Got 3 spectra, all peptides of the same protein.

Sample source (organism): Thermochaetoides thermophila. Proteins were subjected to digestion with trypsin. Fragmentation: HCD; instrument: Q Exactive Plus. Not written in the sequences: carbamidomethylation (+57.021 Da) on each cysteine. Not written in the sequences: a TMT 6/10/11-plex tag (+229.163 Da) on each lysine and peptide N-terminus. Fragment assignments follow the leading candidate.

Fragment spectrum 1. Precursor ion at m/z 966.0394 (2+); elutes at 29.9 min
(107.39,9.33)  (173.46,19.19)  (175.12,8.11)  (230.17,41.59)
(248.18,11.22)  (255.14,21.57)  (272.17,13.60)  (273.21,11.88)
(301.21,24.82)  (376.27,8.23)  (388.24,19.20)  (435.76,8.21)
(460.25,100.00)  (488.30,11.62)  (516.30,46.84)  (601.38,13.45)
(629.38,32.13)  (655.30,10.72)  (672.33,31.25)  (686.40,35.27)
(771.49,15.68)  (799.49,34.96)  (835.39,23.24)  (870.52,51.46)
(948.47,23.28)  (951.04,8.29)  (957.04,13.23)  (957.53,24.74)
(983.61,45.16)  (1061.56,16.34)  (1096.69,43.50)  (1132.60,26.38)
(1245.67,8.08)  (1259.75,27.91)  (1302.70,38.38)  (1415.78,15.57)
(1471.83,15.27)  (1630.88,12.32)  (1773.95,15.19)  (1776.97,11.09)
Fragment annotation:
175.12,y1
272.17,y2
460.25,y4
672.33,y6
835.39,y7
948.47,y8
1061.56,y9
1132.60,y10
1245.67,y11
1302.70,y12
1415.78,y13
1630.88,y15
301.21,b1
388.24,b2
516.30,b3
629.38,b4
686.40,b5
799.49,b6
870.52,b7
983.61,b8
1096.69,b9
1259.75,b10
1471.83,b12
255.14,y2-NH3
655.30,y6-NH3
273.21,a1
488.30,a3
601.38,a4
771.49,a6
957.04,prec-H2O^2
957.53,prec-NH3^2
230.17,intact tag
Rank 1: ASQLGLAILYPDTSPR
Confidence: confident, 99%

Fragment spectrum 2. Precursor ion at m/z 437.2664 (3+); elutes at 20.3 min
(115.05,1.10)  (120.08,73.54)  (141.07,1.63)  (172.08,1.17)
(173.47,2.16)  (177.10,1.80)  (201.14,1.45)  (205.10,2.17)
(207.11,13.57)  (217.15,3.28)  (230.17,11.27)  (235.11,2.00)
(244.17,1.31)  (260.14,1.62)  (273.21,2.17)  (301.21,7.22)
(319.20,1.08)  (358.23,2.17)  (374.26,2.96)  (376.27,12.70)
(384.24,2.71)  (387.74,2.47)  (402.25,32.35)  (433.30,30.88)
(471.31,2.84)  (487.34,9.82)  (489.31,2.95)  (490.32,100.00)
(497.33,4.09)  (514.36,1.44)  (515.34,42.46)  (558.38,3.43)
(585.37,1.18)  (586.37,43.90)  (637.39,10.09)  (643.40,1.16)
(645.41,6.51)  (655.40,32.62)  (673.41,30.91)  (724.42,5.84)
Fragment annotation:
376.27,y1
433.30,y2
217.15,y2^2
490.32,y3
637.39,y4
319.20,y4^2
724.42,y5
301.21,b1
402.25,b2
515.34,b3
586.37,b4
673.41,b5
384.24,b2-H2O
497.33,b3-H2O
655.40,b5-H2O
273.21,a1
374.26,a2
487.34,a3
558.38,a4
645.41,a5
115.05,GG internal
177.10,FG-CO internal
205.10,FG internal
207.11,SF-CO internal
235.11,SF internal
120.08,immonium F
230.17,intact tag
Rank 1: ATIASFGGK
Confidence: confident, 99%

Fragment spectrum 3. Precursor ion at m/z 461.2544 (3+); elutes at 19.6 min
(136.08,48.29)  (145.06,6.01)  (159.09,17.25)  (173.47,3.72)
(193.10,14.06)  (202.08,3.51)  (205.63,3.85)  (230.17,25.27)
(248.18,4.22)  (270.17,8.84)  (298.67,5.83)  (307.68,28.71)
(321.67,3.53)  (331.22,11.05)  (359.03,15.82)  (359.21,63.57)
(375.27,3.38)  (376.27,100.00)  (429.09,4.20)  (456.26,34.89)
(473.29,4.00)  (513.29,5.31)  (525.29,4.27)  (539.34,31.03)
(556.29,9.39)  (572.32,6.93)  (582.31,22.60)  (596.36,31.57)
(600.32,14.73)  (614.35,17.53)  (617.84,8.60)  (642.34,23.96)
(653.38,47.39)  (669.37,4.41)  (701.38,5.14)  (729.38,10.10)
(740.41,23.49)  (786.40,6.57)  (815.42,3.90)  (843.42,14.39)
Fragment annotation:
376.27,y1
539.34,y2
270.17,y2^2
596.36,y3
653.38,y4
740.41,y5
359.21,b1
456.26,b2
642.34,b3
729.38,b4
786.40,b5
843.42,b6
331.22,a1
614.35,a3
701.38,a4
815.42,a6
145.06,SG internal
202.08,SGG internal
136.08,immonium Y
159.09,immonium W
230.17,intact tag
Rank 1: EPWSGGYK
Confidence: confident, 99%

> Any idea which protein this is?
S-formylglutathione hydrolase (CTHT_0070110, G0SHI2, Chaetomium thermophilum).

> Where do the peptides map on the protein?
ATIASFGGK (9-17), ASQLGLAILYPDTSPR (76-91), EPWSGGYK (117-124).

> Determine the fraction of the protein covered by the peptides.
33 of 297 residues; coverage 11%.